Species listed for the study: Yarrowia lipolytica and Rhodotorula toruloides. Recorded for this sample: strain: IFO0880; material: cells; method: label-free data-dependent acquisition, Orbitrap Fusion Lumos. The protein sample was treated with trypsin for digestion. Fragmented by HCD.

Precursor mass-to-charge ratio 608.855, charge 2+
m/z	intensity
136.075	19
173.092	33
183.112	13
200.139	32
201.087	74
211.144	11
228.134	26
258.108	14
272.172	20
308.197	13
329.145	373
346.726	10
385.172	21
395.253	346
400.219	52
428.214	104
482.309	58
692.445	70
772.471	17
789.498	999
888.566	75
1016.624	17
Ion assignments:
  272.17 y2 +PR
  482.31 y4 +PL
  692.45 y6 +PL
  346.73 y6^2+
  789.50 y7 +P
  395.25 y7^2+
  888.57 y8 +V
  1016.62 y9 +Q
  201.09 b2 +AE
  329.15 b3 +Q
  428.21 b4 +V
  772.47 y7-17
  173.09 a2
  400.22 a4
  200.14 QV-28 internal
  211.14 PL internal
  228.13 QV internal
  258.11 EQ internal
  308.20 PPL internal
Leading candidate: AEQVPPLPLPR
Confidence: 0.99
PTMs: none | Elemental formula: C56H93N15O15 | Theoretical neutral mass: 1215.6976 Da | Share of listed intensity explained: 98% | Bond coverage: 6 of 10 | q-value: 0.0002 | Neutral mass: 1215.695 Da | Order not shown by the fragments: A1-E2, P6-L7, P8-L9, P10-R11